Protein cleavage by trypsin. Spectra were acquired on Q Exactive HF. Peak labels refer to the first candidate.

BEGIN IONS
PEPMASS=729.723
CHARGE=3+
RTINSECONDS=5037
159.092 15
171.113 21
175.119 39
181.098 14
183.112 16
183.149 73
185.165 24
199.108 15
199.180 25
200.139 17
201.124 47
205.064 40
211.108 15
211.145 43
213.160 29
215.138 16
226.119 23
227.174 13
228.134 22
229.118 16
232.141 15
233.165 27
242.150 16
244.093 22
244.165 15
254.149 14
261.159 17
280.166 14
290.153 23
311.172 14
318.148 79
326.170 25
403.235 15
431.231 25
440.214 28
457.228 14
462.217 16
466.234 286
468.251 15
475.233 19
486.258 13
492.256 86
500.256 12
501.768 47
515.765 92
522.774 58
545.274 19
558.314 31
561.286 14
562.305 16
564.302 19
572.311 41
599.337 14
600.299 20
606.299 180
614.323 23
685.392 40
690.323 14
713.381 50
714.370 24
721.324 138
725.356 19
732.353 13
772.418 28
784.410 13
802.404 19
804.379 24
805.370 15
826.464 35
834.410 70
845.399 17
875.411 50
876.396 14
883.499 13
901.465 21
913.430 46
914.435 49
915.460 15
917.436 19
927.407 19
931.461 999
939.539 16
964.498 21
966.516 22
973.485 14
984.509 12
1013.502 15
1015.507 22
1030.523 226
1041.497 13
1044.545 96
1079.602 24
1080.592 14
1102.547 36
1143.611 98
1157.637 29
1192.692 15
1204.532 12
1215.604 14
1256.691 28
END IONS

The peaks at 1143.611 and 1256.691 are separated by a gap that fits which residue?
gap=113.080; residue=leucine or isoleucine (L/I); residue mass=113.084

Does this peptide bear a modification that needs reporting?
Yes. On the peptide: oxidation on M1.

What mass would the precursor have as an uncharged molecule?
The m/z less the proton mass (1.00728), all multiplied by 3, is 2186.147 Da.

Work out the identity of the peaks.
- 175.12: y1
- 232.14: y2
- 492.26: y4
- 606.30: y5
- 721.32: y6
- 834.41: y7
- 1044.55: y9
- 522.77: y9++
- 1157.64: y10
- 205.06: b2
- 318.15: b3
- 431.23: b4
- 545.27: b5
- 802.40: b7
- 931.46: b8
- 466.23: b8++
- 1030.52: b9
- 515.77: b9++
- 1143.61: b10
- 572.31: b10++
- 1256.69: b11
- 475.23: y4-NH3
- 254.15: b3-CH4SO
- 784.41: b7-H2O
- 914.44: b8-NH3
- 457.23: b8-H2O++
- 1013.50: b9-NH3
- 1079.60: b10-CH4SO
- 1192.69: b11-CH4SO
- 290.15: a3
- 403.24: a4
- 171.11: internal GL
- 183.15: internal LP-CO
- 185.17: internal VL-CO
- 199.18: internal LI-CO
- 200.14: internal IN-CO
- 201.12: internal EV-CO
- 211.11: internal EV-H2O
- 211.15: internal LP
- 213.16: internal VL
- 227.17: internal LI
- 228.13: internal IN
- 229.12: internal EV
- 326.17: internal PLD
- 440.21: internal PLDN
- 486.26: internal KEEV

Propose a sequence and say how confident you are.
#1 M(+15.99)GLINKEEVLLPLDNPYGR (very high, 99%)

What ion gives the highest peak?
m/z 931.461 represents b8, namely the first 8 residues (MGLINKEE), charge 1+.